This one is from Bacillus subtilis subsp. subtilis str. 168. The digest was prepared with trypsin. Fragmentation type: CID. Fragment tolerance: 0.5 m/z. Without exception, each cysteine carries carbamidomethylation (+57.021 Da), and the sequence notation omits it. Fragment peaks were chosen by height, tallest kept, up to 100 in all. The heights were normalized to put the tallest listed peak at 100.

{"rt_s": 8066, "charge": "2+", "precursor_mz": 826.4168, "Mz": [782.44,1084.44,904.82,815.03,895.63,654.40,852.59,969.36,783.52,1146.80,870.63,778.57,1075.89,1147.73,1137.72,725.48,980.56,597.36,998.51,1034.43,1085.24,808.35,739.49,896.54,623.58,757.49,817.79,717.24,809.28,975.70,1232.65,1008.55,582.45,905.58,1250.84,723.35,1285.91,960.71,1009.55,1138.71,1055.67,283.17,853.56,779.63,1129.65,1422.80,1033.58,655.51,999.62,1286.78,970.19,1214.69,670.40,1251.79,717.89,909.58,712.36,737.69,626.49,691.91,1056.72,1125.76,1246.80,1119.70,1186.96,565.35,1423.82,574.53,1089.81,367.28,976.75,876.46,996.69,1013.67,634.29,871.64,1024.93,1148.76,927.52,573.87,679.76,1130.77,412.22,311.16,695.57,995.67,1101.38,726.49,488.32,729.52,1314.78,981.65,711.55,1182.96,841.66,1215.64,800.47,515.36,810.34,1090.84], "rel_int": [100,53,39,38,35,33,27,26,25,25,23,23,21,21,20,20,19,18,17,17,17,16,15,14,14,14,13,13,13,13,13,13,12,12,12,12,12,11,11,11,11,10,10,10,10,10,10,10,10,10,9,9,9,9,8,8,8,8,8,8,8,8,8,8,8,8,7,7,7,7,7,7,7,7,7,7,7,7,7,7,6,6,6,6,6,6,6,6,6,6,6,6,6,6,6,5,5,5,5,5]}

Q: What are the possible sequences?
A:
#1 GTGWIEILGAGMVHPN (prob. 99%)

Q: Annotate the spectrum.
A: y3+ (367.28), b5+ (515.36), y5+ (597.36), y6+ (654.40), y6+ isotope (655.51), y7+ (725.48), y7+ isotope (726.49), a7+ (729.52), b7-H2O+ (739.49), b7+ (757.49), y8+ (782.44), y8+ isotope (783.52), precursor-H2O++ (817.79), b8-H2O+ (852.59), b8-H2O+ isotope (853.56), b8+ (870.63), b8+ isotope (871.64), y9+ (895.63), y9+ isotope (896.54), b9-H2O+ (909.58), b9+ (927.52), b10-H2O+ (980.56), b10+ (998.51), b10+ isotope (999.62), y10+ (1008.55), b11+ (1055.67), b11+ isotope (1056.72), y11-H2O+ (1119.70), y11+ (1137.72), y11+ isotope (1138.71), y12+ (1250.84), y12+ isotope (1251.79), b13+ (1285.91), b13+ isotope (1286.78), b14+ (1422.80), b14+ isotope (1423.82)

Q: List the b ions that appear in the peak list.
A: b5, b7, b8, b9, b10, b11, b13 and b14.

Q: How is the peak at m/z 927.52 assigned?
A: What appears at m/z 927.52 is b9+, namely the first 9 residues (GTGWIEILG), charge 1+.

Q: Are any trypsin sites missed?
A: Zero.

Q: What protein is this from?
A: Phenylalanine--tRNA ligase alpha subunit (pheS, P17921), residues 278 to 293.